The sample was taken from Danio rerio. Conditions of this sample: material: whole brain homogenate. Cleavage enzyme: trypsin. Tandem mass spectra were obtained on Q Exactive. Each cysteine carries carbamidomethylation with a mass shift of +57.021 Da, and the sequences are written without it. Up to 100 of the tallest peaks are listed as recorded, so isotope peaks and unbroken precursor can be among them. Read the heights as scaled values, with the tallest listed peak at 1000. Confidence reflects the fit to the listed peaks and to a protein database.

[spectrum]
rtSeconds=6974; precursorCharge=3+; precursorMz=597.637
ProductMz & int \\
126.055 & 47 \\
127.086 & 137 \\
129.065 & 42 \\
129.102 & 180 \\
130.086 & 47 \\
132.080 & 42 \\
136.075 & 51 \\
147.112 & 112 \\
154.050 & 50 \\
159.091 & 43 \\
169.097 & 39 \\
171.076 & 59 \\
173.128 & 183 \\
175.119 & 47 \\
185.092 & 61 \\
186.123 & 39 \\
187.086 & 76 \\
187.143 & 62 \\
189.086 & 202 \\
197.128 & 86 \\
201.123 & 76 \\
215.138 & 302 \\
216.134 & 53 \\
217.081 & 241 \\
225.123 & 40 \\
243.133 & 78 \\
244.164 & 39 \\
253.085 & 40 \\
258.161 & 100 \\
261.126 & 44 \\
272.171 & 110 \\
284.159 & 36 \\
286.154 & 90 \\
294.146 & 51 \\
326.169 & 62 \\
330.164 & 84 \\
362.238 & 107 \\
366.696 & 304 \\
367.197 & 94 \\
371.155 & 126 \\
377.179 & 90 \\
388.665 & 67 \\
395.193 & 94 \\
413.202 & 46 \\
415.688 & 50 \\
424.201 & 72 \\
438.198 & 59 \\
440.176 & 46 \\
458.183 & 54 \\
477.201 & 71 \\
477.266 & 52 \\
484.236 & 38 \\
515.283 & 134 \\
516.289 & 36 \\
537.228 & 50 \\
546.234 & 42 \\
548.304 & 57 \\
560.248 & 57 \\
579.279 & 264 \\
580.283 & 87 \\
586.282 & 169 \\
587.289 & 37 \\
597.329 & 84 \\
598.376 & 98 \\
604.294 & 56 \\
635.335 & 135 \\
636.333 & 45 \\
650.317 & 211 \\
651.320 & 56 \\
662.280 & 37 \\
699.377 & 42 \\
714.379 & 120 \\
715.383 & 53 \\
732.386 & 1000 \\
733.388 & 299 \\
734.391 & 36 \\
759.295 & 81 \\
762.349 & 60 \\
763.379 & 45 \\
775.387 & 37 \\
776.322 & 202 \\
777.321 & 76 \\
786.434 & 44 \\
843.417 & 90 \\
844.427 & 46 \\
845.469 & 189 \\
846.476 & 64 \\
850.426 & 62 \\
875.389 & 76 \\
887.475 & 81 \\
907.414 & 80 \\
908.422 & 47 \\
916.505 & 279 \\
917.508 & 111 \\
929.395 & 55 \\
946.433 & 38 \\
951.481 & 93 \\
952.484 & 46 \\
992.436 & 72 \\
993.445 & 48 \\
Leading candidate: SELM(ox)ANNVALPSADSKK - secure
Intensity explained: 53%
Source protein: Thymopoietin b (tmpob, Q503J3)
Protein positions: 18-34
Species: Danio rerio
Stretches of unproven order: S1-E2, A5-N6, S15-K16
Peaks accounted for:
- y1-H2O+, 129.102
- y1-NH3+, 130.086
- y1+, 147.112
- int(PS), 185.092
- a2+, 189.086
- int(SK), 216.134
- b2+, 217.081
- int(LM(ox)), 261.126
- b3+, 330.164
- y3+, 362.238
- y7++, 366.696
- y7++ M+1, 367.197
- int(PSAD), 371.155
- b4-CH4SO+, 413.202
- int(PSADS), 458.183
- b4+, 477.201
- y4+, 477.266
- b5-CH4SO+, 484.236
- y5+, 548.304
- int(PSADSK), 586.282
- int(PSADSK) M+1, 587.289
- y6+, 635.335
- y6+ M+1, 636.333
- b6+, 662.280
- y7-H2O+, 714.379
- y7-H2O+ M+1, 715.383
- y7+, 732.386
- y7+ M+1, 733.388
- y7+ M+2, 734.391
- b7-NH3+, 759.295
- b7+, 776.322
- b7+ M+1, 777.321
- y8+, 845.469
- y8+ M+1, 846.476
- b8+, 875.389
- y9+, 916.505
- y9+ M+1, 917.508
- b9-NH3+, 929.395
- b9+, 946.433
Probable co-eluting peptide: EITSLAPSTM(ox)K (2+), giving b2+ 243.133, y2+ 294.146, y3+ 395.193, y5+ 579.279, y6+ 650.317, y8+ 850.426, y9+ 951.481